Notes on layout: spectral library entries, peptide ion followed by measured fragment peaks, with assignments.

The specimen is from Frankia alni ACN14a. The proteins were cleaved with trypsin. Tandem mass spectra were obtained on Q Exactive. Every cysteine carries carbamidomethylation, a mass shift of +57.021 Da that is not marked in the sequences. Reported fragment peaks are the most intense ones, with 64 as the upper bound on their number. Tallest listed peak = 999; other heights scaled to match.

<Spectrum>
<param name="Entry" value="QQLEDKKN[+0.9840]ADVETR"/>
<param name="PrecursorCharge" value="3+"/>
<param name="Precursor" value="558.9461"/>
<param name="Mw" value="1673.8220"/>
<m_z>129.066 129.102 146.091 155.092 175.119 226.118 239.113 240.099 244.128 276.165 302.977 405.208 418.245 426.730 467.233 484.241 484.744 501.260 504.285 531.281 544.753 547.267 552.944 553.276 588.793 596.266 619.303 644.313 653.314 690.344 709.858 710.358 805.366 933.464</m_z>
<i>137 999 107 76 249 91 122 401 83 563 92 246 74 121 107 118 203 79 415 295 216 80 683 872 129 266 321 85 269 690 368 431 819 228</i>
<label>"" "" "" "" "y1" "" "b2-H2O" "b2-NH3" "y4-NH3 2+" "y2" "" "y3" "" "b7-H2O 2+" "y8 2+" "b8-H2O 2+" "b8-NH3 2+" "" "y4" "y9 2+" "" "" "p-H2O 3+" "p-NH3 3+" "y10 2+" "b5-H2O" "y5" "y11-H2O 2+" "y11 2+" "y6" "y12 2+" "y12 2+ isotope" "y7" "y8"</label>
</Spectrum>
ID confidence: high